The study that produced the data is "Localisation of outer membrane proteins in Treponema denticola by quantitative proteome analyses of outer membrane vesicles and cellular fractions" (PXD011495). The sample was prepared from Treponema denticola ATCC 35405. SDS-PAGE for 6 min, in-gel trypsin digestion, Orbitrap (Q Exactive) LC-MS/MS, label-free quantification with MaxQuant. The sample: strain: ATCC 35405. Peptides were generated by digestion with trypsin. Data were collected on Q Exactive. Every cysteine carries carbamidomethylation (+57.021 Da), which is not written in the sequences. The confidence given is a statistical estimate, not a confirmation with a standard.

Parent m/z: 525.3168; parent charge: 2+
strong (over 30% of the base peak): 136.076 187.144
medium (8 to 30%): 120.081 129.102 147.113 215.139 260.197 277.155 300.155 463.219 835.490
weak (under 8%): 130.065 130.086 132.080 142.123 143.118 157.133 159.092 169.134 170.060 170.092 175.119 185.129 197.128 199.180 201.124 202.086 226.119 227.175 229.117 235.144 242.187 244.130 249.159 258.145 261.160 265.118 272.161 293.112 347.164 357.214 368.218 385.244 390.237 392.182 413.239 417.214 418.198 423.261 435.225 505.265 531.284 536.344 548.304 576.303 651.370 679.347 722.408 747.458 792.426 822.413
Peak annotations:
| m/z | ion |
|---|---|
| 147.113 | y1 +K |
| 260.197 | y2 +L |
| 423.261 | y3 +Y |
| 536.344 | y4 +L |
| 651.370 | y5 +D |
| 722.408 | y6 +A |
| 835.490 | y7 +I |
| 215.139 | b2 +TI |
| 129.102 | y1-H2O |
| 130.086 | y1-NH3 |
| 242.187 | y2-H2O |
| 197.128 | b2-H2O |
| 187.144 | a2 |
| 157.133 | int. IA-CO |
| 185.129 | int. IA |
| 199.180 | int. II-CO |
| 201.124 | int. DL-CO |
| 227.175 | int. II |
| 229.117 | int. DL |
| 249.159 | int. LY-CO |
| 277.155 | int. LY |
| 300.155 | int. IAD |
| 390.237 | int. LYL |
| 392.182 | int. DLY |
| 413.239 | int. IIAD |
| 463.219 | int. ADLY |
| 505.265 | int. DLYL |
| 136.076 | Y immonium |
Peptide call: TIIADLYLK
ID confidence: high
Alternative assignments: none close
Mods: none
Mass error: +2.1 ppm
Source protein: TPR domain protein (TDE_1125, Q73NM7)
Residues: 106-114
Precursor neutral mass: 1048.619 Da
Order not shown by the fragments: T1-I2